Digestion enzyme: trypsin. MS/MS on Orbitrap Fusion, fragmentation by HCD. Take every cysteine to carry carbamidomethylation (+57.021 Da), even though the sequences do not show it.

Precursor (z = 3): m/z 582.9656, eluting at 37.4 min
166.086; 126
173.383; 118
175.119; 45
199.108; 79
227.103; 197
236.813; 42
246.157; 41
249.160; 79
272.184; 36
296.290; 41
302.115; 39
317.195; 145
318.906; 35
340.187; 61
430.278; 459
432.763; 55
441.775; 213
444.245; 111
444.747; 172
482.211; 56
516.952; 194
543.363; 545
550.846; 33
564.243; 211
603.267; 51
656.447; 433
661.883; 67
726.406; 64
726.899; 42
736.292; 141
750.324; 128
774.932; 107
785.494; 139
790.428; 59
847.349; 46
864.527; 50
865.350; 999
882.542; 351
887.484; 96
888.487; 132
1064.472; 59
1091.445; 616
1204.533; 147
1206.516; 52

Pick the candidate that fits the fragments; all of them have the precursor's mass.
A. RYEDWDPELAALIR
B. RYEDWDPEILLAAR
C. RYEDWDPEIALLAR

B, that is, RYEDWDPEILLAAR. For the b and y ions, the match counts are 12 for A, 15 for B and 13 for C.

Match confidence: 0.99
Marked peaks: 175.12 y_1; 199.11 int. PE-CO; 227.10 int. PE; 246.16 y_2; 272.18 y_5++; 302.12 int. DW; 317.20 y_3; 340.19 int. PEI; 430.28 y_4; 441.78 y_8++; 543.36 y_5; 564.24 b_4; 656.45 y_6; 750.32 b_5; 785.49 y_7; 864.53 y_8-H2O; 865.35 b_6; 882.54 y_8; 1091.45 b_8; 1204.53 b_9